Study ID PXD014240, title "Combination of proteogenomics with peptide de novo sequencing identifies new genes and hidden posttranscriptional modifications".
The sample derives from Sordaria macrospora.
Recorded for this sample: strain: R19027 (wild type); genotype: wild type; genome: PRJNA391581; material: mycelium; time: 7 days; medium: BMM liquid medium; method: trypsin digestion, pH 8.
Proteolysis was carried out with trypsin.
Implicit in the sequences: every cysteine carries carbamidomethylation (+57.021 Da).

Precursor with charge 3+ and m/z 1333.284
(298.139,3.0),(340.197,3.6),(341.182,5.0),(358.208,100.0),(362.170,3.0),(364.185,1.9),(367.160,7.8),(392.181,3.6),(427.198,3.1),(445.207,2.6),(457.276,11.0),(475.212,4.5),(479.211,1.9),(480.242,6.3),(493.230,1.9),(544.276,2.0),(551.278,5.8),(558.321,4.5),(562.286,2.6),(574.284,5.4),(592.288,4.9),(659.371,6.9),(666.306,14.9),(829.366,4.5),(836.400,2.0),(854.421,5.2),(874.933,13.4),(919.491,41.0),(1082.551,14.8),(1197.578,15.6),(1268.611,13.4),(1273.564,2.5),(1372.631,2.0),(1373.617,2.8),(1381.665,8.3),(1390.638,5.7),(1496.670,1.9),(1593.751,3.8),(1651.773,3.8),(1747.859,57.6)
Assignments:
- 358.208: y3 +PNK
- 457.276: y4 +V
- 558.321: y5 +T
- 659.371: y6 +T
- 919.491: y8 +PY
- 1082.551: y9 +Y
- 1197.578: y10 +D
- 1268.611: y11 +A
- 1593.751: y14 +PDL
- 1747.859: y16 +PG
- 392.181: b3 +YLD
- 493.230: b4 +T
- 592.288: b5 +V
- 854.421: b7 +YV
- 340.197: y3-H2O
- 341.182: y3-NH3
- 475.212: b4-H2O
- 574.284: b5-H2O
- 364.185: a3
- 362.170: internal PYT
- 367.160: internal PGPD
- 479.211: internal DTVY
- 480.242: internal PGPDL
- 551.278: internal PGPDLA
- 562.286: internal PYTTV
Leading candidate: YLDTVYVSGWQSSSTASSSDEPGPDLADYPYTTVPNK 0.90
Mods: none
Formula: C177H257N41O65
Matched intensity: 82%
Cleavages seen: 14 of 36
Source protein: Isocitrate lyase (SMACR_04370, A0A8S8ZJP5)
Residues: 99-135
Measured neutral mass: 3996.830 Da